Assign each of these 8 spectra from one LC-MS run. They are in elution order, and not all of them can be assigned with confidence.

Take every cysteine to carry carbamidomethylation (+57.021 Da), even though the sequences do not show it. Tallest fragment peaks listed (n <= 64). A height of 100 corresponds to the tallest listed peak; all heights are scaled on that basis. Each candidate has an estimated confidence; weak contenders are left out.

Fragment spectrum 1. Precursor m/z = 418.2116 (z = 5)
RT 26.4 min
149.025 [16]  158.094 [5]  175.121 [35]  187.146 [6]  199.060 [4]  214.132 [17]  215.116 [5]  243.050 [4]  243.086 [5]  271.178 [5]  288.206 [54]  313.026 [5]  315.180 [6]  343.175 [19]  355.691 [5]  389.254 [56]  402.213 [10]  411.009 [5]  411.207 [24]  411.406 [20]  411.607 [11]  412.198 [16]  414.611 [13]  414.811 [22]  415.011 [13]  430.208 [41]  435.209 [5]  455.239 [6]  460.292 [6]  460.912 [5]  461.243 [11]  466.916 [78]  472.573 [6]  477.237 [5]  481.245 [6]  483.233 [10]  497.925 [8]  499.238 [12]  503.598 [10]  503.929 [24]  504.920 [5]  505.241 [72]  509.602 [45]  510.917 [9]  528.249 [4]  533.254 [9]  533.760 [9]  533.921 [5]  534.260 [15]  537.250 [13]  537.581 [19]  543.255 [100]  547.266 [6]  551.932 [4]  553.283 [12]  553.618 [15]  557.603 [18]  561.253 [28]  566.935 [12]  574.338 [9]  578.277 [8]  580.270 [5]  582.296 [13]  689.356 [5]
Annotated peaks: 158.094 [y1-NH3] | 175.121 [y1] | 214.132 [b2] | 271.178 [y2-NH3] | 288.206 [y2] | 315.180 [a3] | 343.175 [b3] | 389.254 [y3] | 402.213 [a4] | 412.198 [b4-H2O] | 414.611 [precursor-H2O(5+)] | 414.811 [precursor-NH3(5+)] | 415.011 [precursor-NH3(5+) M+1] | 430.208 [b4] | 460.292 [y4] | 466.916 [y12(3+)] | 505.241 [b13(3+)] | 509.602 [y13(3+)] | 533.254 [a5] | 543.255 [b14(3+)] | 553.283 [y14(3+)] | 553.618 [y14(3+) M+1] | 561.253 [b5] | 566.935 [b15(3+)] | 574.338 [y5] | 582.296 [y15(3+)]
Assignment: RGESMQPNRRADDNATIR (99%)
Share of listed intensity explained: 67%
Stretches of unproven order: R1-G2, P7-D13

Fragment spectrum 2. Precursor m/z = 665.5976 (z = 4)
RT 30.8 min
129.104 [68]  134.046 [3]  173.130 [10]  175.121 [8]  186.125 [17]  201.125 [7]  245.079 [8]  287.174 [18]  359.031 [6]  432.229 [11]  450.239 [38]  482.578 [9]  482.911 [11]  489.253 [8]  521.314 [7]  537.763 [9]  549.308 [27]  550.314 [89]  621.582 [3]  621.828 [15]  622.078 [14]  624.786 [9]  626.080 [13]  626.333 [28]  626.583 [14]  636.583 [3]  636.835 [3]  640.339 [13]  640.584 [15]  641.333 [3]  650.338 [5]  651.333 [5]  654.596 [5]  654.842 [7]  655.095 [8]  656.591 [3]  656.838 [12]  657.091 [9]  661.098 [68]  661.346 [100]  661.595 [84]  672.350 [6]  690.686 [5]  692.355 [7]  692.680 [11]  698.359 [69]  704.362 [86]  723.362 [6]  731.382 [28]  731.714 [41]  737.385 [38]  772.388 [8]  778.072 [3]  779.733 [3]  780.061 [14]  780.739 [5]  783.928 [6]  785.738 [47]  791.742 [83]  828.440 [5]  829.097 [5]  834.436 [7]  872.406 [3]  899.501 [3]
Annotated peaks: 173.130 [SL-CO internal] | 175.121 [y1] | 186.125 [GK internal] | 201.125 [SL internal] | 287.174 [b3] | 432.229 [b4-H2O] | 450.239 [b4] | 482.578 [y13(3+)] | 482.911 [y13(3+) M+1] | 521.314 [a5] | 537.763 [y9(2+)] | 549.308 [b5] | 626.080 [y22(4+)] | 626.333 [PSLRDG internal] | 640.339 [y23(4+)] | 640.584 [y23(4+) M+1] | 661.098 [precursor-H2O(4+)] | 661.346 [precursor-NH3(4+)] | 661.595 [precursor-NH3(4+) M+1] | 704.362 [y19(3+)] | 723.362 [y13(2+)] | 737.385 [y20(3+)] | 791.742 [y21(3+)] | 829.097 [b23(3+)] | 834.436 [y22(3+)]
Assignment: TGKYVPPSLRDGASRRGESMQPNR (90%)
Share of listed intensity explained: 56%
Stretches of unproven order: P6-D11, G12-R15, R16-N23

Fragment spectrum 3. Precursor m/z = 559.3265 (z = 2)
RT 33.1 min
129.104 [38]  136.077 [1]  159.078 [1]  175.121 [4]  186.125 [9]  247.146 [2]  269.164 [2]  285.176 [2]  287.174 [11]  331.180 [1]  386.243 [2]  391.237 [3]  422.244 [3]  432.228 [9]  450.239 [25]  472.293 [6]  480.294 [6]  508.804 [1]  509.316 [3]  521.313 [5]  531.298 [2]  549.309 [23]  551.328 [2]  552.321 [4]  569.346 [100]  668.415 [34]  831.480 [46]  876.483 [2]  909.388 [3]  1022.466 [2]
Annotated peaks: 136.077 [Y immonium] | 159.078 [b2] | 175.121 [y1] | 186.125 [GK internal] | 269.164 [b3-H2O] | 285.176 [y5(2+)] | 287.174 [b3] | 391.237 [KYV internal] | 422.244 [a4] | 432.228 [b4-H2O] | 450.239 [b4] | 472.293 [y4] | 480.294 [y8(2+)] | 508.804 [y9(2+)] | 521.313 [a5] | 531.298 [b5-H2O] | 549.309 [b5] | 552.321 [y5-NH3] | 569.346 [y5] | 668.415 [y6] | 831.480 [y7]
Assignment: TGKYVPPSLR (99%)
Share of listed intensity explained: 84%
Stretches of unproven order: P7-L9

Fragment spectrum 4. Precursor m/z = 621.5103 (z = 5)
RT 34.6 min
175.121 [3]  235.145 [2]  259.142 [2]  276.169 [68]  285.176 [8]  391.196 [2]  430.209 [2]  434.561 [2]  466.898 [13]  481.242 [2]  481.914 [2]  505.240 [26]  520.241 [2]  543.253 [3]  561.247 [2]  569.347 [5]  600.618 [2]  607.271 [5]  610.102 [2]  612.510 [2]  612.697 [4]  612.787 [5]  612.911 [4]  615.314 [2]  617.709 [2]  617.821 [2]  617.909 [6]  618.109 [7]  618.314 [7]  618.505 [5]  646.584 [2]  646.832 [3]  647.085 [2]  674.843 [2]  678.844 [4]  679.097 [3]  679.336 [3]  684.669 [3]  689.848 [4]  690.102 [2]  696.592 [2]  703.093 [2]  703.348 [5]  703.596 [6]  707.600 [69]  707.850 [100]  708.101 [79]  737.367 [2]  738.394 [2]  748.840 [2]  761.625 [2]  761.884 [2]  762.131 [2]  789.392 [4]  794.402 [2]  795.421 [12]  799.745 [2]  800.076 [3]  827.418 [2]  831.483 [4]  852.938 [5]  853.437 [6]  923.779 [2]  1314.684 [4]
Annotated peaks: 175.121 [y1] | 259.142 [y2-NH3] | 276.169 [y2] | 391.196 [y3] | 430.209 [b4] | 520.241 [y4] | 561.247 [b5] | 607.271 [y5] | 617.909 [precursor-H2O(5+)] | 618.109 [precursor-NH3(5+)] | 618.314 [precursor-NH3(5+) M+1] | 738.394 [y13(2+)] | 748.840 [b13-H2O(2+)] | 795.421 [y14(2+)] | 852.938 [y15(2+)] | 853.437 [y15(2+) M+1]
Assignment: RGESMQPN(+0.98)RRADDNATIRVTNLSEDTR (55%); alternatively RGESMQ(+0.98)PNRRADDNATIRVTNLSEDTR (20%); alternatively RGESMQPNRRADDNATIRVTNLSEDTR as its M+1 isotope (15%)

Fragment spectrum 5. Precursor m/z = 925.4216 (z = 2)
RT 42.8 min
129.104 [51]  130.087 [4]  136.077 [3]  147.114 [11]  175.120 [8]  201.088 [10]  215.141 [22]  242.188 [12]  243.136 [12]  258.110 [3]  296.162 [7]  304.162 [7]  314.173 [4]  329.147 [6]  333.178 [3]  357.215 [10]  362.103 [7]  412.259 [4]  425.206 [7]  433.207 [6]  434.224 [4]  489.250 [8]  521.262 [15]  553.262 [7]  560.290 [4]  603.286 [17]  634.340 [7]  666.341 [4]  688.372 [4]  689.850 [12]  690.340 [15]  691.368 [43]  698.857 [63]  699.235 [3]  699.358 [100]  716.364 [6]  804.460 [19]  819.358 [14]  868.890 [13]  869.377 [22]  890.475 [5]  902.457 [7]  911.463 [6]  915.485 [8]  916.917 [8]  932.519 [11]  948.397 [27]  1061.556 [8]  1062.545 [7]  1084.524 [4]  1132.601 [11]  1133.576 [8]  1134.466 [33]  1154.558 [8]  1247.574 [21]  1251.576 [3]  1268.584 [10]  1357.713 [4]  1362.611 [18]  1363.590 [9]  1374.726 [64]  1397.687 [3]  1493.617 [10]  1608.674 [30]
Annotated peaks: 175.120 [y1] | 242.188 [b2] | 304.162 [y2] | 357.215 [b3] | 362.103 [DMD internal] | 433.207 [y3] | 603.286 [b5] | 688.372 [a6] | 716.364 [b6] | 819.358 [y6] | 868.890 [y13(2+)] | 902.457 [b7] | 916.917 [precursor-NH3(2+)] | 948.397 [y7] | 1134.466 [y8] | 1247.574 [y9] | 1362.611 [y10] | 1493.617 [y11] | 1608.674 [y12]
Assignment: IKDMDLWEQ(+0.98)QEEER (55%); alternatively IKDMDLWEQQ(+0.98)EEER (45%)
The site of the modification is ambiguous.

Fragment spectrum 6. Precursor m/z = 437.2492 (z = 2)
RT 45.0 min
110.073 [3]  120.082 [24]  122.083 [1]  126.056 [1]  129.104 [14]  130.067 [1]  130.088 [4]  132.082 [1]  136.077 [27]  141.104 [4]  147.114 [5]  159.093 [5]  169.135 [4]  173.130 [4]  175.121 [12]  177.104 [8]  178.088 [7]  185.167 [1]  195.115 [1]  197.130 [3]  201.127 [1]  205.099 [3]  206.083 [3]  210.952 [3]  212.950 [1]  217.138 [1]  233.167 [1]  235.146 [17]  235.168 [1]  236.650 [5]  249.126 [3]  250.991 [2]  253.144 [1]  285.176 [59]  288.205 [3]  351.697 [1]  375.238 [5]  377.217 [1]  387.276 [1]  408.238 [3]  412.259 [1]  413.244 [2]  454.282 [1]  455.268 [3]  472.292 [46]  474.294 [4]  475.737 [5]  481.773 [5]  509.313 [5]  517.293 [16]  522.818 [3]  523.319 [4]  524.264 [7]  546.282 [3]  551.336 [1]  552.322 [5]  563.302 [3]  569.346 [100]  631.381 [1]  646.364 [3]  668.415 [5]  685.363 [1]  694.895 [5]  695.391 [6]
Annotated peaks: 136.077 [Y immonium] | 169.135 [VP-CO internal] | 173.130 [SL-CO internal] | 175.121 [y1] | 178.088 [a1] | 195.115 [PP internal] | 197.130 [VP internal] | 201.127 [SL internal] | 206.083 [b1] | 236.650 [y4(2+)] | 285.176 [y5(2+)] | 288.205 [y2] | 375.238 [y3] | 454.282 [y4-H2O] | 455.268 [y4-NH3] | 472.292 [y4] | 551.336 [y5-H2O] | 552.322 [y5-NH3] | 569.346 [y5] | 668.415 [y6]
Assignment: (+42.01)-YVPPSLR (90%); alternatively (+42.01)-YVPPSIR (5%)
The sequence fits with Ile and with Leu.
Share of listed intensity explained: 61%
Stretches of unproven order: none

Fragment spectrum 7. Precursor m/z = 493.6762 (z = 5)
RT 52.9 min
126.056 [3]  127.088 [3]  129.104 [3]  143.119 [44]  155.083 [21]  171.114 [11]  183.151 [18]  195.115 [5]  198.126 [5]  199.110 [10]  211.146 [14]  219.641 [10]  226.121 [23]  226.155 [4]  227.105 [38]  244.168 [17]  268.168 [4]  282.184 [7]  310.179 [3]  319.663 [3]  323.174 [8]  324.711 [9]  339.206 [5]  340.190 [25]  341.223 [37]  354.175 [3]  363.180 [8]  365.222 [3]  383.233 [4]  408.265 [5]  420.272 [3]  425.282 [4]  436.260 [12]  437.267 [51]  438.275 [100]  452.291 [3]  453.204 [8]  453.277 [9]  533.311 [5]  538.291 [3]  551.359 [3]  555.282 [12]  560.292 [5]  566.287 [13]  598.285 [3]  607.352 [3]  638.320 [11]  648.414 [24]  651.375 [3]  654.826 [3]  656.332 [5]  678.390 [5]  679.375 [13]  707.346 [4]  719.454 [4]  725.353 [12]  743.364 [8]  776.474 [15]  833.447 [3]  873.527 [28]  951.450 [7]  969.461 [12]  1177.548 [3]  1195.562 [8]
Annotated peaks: 127.088 [PG-CO internal] | 129.104 [y1-H2O] | 143.119 [a2] | 155.083 [PG internal] | 171.114 [b2] | 183.151 [IP-CO internal] | 195.115 [PP internal] | 199.110 [PE-CO internal] | 211.146 [IP internal] | 219.641 [y4(2+)] | 226.121 [PGA internal] | 227.105 [PE internal] | 244.168 [y2] | 268.168 [b3] | 282.184 [PLA internal] | 323.174 [PGAP internal] | 324.711 [y6(2+)] | 339.206 [LPGA internal] | 340.190 [PEL internal] | 341.223 [y3] | 383.233 [PLAT internal] | 436.260 [PGAPL internal] | 437.267 [y9(2+)] | 438.275 [y4] | 452.291 [b5] | 453.204 [PEPE internal] | 453.277 [PELL internal] | 533.311 [PGAPLP internal] | 551.359 [y5] | 555.282 [PLATGD internal] | 566.287 [PEPEL internal] | 607.352 [PELLPG internal] | 648.414 [y6] | 679.375 [PEPELL internal] | 719.454 [y7] | 776.474 [y8] | 873.527 [y9]
Assignment: GIPLATGDTSPEPELLPGAPLPPPK (90%)
Share of listed intensity explained: 81%
Stretches of unproven order: G1-I2, L4-A5, T6-L16, P24-K25

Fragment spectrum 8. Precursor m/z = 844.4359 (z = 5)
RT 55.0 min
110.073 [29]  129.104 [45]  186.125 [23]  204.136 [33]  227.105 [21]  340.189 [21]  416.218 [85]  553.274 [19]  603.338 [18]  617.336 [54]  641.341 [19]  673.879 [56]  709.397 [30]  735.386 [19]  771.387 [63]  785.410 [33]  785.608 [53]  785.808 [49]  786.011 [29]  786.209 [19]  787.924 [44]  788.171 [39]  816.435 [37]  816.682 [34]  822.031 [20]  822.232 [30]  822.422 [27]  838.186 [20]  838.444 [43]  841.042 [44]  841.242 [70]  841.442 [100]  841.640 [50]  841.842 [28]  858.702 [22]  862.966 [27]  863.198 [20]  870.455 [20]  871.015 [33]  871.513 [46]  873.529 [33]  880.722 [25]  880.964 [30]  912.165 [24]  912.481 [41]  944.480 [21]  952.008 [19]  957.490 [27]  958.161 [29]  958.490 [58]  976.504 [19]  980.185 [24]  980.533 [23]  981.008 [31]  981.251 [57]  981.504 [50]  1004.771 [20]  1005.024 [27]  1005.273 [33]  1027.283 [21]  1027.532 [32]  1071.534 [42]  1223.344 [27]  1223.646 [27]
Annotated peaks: 110.073 [H immonium] | 129.104 [y1-H2O] | 186.125 [y2-H2O] | 204.136 [y2] | 416.218 [y4] | 553.274 [y5] | 617.336 [b10(2+)] | 641.341 [y12(2+)] | 673.879 [b11(2+)] | 709.397 [b12(2+)] | 771.387 [y7] | 838.444 [b14-H2O(2+)] | 841.042 [precursor-NH3(5+)] | 841.242 [precursor-NH3(5+) M+1] | 841.442 [precursor-NH3(5+) M+2] | 841.640 [precursor-NH3(5+) M+3] | 870.455 [y8] | 957.490 [y9] | 958.161 [y26(3+)] | 958.490 [y26(3+) M+1] | 976.504 [b16(2+)] | 1071.534 [y10]
Assignment: IGKFEARFFHLAFEEEFGRVKGHFGPINSVAFHPDGK (90%)
Share of listed intensity explained: 43%
Stretches of unproven order: I1-H10, F13-E16, F17-G25, P26-I27, A31-F32, P34-D35, G36-K37

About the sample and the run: The sample was taken from Homo sapiens. The digest was prepared with trypsin. Fragmentation was done with HCD.